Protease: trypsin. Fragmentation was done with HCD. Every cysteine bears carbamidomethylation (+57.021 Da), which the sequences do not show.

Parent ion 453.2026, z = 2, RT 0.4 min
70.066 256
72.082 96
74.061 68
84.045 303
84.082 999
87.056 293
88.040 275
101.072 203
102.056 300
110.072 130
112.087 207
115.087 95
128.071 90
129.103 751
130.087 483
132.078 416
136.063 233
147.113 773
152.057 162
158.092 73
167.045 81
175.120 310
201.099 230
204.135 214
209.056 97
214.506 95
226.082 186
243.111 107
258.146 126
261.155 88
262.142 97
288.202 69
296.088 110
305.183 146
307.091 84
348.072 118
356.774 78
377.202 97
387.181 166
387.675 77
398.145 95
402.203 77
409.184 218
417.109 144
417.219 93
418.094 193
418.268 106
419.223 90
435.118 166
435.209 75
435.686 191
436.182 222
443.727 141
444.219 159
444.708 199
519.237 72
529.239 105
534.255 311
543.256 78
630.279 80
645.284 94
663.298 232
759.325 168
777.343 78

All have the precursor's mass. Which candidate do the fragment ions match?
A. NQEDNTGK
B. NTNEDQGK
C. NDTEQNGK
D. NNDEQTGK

A; NQEDNTGK. The b and y ion matches total 7 for A, 2 for B, 2 for C and 3 for D.

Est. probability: 99%
Assigned peaks: 84.082 Imm-K-NH3 | 147.113 y_1 | 129.103 y_1-H2O | 130.087 y_1-NH3 | 534.255 y_5 | 84.045 Imm-E-H2O | 102.056 Imm-E | 87.056 a_1 | 88.040 Imm-D | 663.298 y_6 | 204.135 y_2 | 101.072 Imm-Q | 226.082 b_2-NH3 | 387.181 y_7-H2O^2 | 305.183 y_3 | 243.111 b_2 | 645.284 y_6-H2O | 419.223 y_4 | 402.203 y_4-NH3 | 74.061 Imm-T